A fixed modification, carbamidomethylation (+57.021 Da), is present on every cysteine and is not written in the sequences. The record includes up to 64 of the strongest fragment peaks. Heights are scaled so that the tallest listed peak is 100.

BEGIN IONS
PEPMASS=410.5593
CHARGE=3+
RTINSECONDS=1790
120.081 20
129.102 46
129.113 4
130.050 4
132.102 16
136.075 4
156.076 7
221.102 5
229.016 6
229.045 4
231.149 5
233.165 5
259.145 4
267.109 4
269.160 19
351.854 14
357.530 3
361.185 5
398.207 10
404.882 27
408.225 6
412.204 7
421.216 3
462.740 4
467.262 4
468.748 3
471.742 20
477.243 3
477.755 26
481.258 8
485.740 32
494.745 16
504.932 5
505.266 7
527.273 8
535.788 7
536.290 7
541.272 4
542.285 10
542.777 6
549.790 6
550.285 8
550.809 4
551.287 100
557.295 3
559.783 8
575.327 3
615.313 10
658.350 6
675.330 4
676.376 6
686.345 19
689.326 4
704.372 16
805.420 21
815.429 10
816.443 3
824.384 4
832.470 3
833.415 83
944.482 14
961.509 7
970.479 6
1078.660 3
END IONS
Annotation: 120.081: imm F | 129.113: imm R | 132.102: y1 | 259.145: b2-17 | 267.109: int. EH | 269.160: y2 | 398.207: y3 | 404.882: parent-17^3 | 408.225: b7-17^2 | 412.204: y7-18^2 | 421.216: y7^2 | 468.748: y8-18^2 | 477.755: y8^2 | 481.258: b8^2 | 541.272: b9-17^2 | 542.285: y9-18^2 | 542.777: y9-17^2 | 549.790: b9^2 | 551.287: y9^2 | 815.429: b7-17 | 824.384: y7-17 | 832.470: b7 | 944.482: b8-17 | 961.509: b8
Peptide call: KFLRASEEHL
Estimated confidence: high, 99%
Modifications: none
Chemical formula: C55H88N16O16
Precursor error: -0.3 ppm
Share of listed intensity explained: 43%
Backbone bonds with an ion: 6 of 9
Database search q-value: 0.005
Source protein: Nucleoside diphosphate kinase B (NME2, P22392)
Location: 39-48
Precursor neutral mass: 1228.656 Da
Residues whose order the peaks leave open: R4-E7

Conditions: Taxonomy: Homo sapiens. Sample conditions: material: frontal cortex; clinical group: Alzheimer's disease. Digestion protease: Lys-N. Spectra from Orbitrap Eclipse, fragmentation method HCD.